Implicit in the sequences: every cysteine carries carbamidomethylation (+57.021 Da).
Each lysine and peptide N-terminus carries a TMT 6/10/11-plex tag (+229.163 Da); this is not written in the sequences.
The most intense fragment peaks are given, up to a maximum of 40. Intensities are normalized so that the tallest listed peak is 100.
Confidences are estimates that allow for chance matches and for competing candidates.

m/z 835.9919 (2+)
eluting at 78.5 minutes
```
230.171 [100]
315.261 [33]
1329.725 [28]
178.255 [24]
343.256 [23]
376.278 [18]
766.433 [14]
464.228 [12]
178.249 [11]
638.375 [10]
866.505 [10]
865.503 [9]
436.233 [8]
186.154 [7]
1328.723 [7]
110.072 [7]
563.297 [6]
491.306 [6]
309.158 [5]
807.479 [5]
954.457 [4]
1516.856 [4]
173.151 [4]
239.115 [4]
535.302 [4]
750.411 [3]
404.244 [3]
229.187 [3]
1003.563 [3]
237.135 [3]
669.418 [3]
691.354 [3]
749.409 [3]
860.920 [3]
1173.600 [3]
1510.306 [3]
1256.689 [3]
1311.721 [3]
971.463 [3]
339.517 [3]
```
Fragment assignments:
- y1+, 376.278
- y2+, 491.306
- y3+, 638.375
- y4+, 766.433
- y5+, 865.503
- y10+, 1328.723
- b1+, 343.256
- b5+, 669.418
- y4-NH3+, 749.409
- a1+, 315.261
- int. PGATH, 464.228
- int. PGATHV, 563.297
- H immonium, 110.072
- tag ion, 230.171
- y5+ 13C, 866.505
Possible peptides: {"IPGATHVQFDK": "99%"}
Precursor error: +8.1 ppm
Explained intensity: 64%
Cleavages seen: 7 of 10
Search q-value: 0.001
Taxon: Desulfitobacterium hafniense
Neutral mass: 1669.969 Da

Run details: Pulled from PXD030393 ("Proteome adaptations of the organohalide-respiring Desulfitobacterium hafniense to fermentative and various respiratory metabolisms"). Origin (species): Desulfitobacterium hafniense DCB-2. Experimental condition: strain: DCB-2; material: cells; extract: OFF-Gel peptide fraction; fraction: 09. Proteins were cut into peptides with trypsin. Mass spectrometer Orbitrap Fusion Lumos, fragmentation HCD.